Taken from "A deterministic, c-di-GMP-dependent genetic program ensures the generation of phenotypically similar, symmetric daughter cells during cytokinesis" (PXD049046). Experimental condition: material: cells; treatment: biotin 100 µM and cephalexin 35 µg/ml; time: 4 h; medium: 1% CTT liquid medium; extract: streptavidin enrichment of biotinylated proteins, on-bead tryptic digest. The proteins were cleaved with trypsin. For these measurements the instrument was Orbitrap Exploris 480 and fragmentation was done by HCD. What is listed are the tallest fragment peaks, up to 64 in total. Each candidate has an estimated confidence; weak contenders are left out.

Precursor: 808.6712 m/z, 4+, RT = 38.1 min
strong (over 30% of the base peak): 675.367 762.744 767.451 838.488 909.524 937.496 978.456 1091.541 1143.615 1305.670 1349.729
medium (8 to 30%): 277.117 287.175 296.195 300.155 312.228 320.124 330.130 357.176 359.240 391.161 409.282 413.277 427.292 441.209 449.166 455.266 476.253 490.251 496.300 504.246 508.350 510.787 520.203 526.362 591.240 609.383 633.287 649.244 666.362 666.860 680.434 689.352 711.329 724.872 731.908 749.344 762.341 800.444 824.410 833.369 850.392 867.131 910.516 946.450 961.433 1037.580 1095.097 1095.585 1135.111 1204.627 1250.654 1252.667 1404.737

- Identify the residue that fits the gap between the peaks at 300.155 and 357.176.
  The match is glycine (G): gap 57.021, residue mass 57.021.

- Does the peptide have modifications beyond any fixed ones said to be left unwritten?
  No modifications to list.

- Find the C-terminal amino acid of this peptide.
  It is arginine (R).

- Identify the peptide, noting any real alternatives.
  #1 AIDGFEAELPPMTHFILPGGTQAASALHLAR (99%)

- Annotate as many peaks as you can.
  277.117 [FE internal]; 300.155 [b3]; 320.124 [DGF internal]; 330.130 [EAE internal]; 357.176 [b4]; 359.240 [y3]; 441.209 [PGGTQ internal]; 449.166 [DGFE internal]; 455.266 [y9++]; 476.253 [a5]; 496.300 [y4]; 504.246 [b5]; 510.787 [y10-NH3++]; 609.383 [y5]; 633.287 [b6]; 666.362 [y14-H2O++]; 666.860 [y14-NH3++]; 675.367 [y14++]; 711.329 [PPMTHF internal]; 731.908 [y15++]; 762.744 [y22+++]; 767.451 [y7]; 800.444 [y23+++]; 833.369 [b8]; 838.488 [y8]; 867.131 [y25+++]; 909.524 [y9]; 946.450 [b9]; 1037.580 [y10]; 1143.615 [y22++]; 1252.667 [y13]; 1349.729 [y14]
Looks chimeric with: VLVTLLQTMQDLDK (2+), giving 312.228 [b3]; 413.277 [b4]; 490.251 [y4]; 526.362 [b5]; 749.344 [y6]; 850.392 [y7]; 978.456 [y8]; 1091.541 [y9]; 1204.627 [y10]; 1305.670 [y11]; 1404.737 [y12]